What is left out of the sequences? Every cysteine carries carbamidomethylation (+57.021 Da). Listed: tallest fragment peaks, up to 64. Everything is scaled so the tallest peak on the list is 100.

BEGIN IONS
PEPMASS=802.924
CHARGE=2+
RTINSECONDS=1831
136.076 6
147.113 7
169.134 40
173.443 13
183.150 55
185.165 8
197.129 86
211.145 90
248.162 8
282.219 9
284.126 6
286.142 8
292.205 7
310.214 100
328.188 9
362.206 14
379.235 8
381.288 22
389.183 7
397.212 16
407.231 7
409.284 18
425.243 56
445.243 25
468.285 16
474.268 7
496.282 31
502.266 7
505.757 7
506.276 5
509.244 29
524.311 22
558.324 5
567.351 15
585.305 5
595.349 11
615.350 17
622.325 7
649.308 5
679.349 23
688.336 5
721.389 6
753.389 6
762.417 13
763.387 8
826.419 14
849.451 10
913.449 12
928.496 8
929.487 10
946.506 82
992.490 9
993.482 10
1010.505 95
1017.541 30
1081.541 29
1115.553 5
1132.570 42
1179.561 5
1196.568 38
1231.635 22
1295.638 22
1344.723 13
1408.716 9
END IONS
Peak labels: y1 +K 147.11; y2 +T 248.16; y3 +N 362.21; y4 +M[Oxidation] 509.24; y5 +I 622.33; y6 +G 679.35; y7 +F 826.42; y8 +S 913.45; y9 +P 1010.51; y9^2 505.76; y10 +A 1081.54; y11 +D 1196.57; y12 +V 1295.64; y13 +L 1408.72; y14^2 +P 753.39; b2 +VP 197.13; b3 +L 310.21; b4 +V 409.28; b5 +D 524.31; b6 +A 595.35; y4-CH4SO 445.24; y5-CH4SO 558.32; y6-CH4SO 615.35; y7-CH4SO 762.42; y8-CH4SO 849.45; y9-CH4SO 946.51; y9-H2O 992.49; y9-NH3 993.48; y10-CH4SO 1017.54; y11-CH4SO 1132.57; y12-CH4SO 1231.64; y13-CH4SO 1344.72; y14-CH4SO^2 721.39; b3-H2O 292.21; a2 169.13; a3 282.22; a4 381.29; a6 567.35; int PL-CO 183.15; int PL 211.15; int DAP 284.13; int VDA 286.14; int LVD 328.19; int PSFG 389.18; int PLVD 425.24; int PLVDA 496.28; int PSFGI 502.27; int PSFGIM[Oxidation] 649.31
Call: VPLVDAPSFGIM[Oxidation]NTK
Reliability: 0.99
Competing matches: nothing close
Calculated monoisotopic mass: 1603.8280 Da
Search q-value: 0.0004
Source protein: Glucose-1-phosphate adenylyltransferase (glgC, Q8RF63)
Taxon: Fusobacterium nucleatum
Measured neutral mass: 1603.833 Da
Residues whose order the peaks leave open: none

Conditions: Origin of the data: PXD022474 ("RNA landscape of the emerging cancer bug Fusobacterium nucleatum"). Organism of origin: Fusobacterium nucleatum subsp. nucleatum ATCC 23726. Protease for the digest: trypsin. Instrument: Orbitrap Fusion (fragmentation by HCD).